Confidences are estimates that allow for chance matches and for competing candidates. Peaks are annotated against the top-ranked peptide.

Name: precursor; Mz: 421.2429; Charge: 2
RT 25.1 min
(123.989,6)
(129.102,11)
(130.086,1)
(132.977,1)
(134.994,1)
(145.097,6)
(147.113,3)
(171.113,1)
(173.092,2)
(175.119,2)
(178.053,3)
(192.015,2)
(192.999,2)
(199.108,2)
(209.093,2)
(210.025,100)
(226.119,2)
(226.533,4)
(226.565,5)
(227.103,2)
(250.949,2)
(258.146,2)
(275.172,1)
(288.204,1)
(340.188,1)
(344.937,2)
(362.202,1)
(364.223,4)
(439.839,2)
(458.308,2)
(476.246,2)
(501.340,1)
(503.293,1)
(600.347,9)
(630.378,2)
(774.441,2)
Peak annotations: 147.113 (y1); 275.172 (y2); 501.340 (y4); 630.378 (y5); 364.223 (y6++); 129.102 (y1-H2O); 130.086 (y1-NH3); 258.146 (y2-NH3)
Shortlist:
1. GGPELLQK [90%]
PTMs: none
Calculated mass: 840.4705 Da
Error: +0.9 ppm
Intensity explained: 13%
Measured neutral mass: 840.471 Da
Order not shown by the fragments: none

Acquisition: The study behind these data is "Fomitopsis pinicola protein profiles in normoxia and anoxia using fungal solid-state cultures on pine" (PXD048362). Origin (species): Fomitopsis pinicola. Digestion protease: trypsin. Note that the instrument was Orbitrap Exploris 480.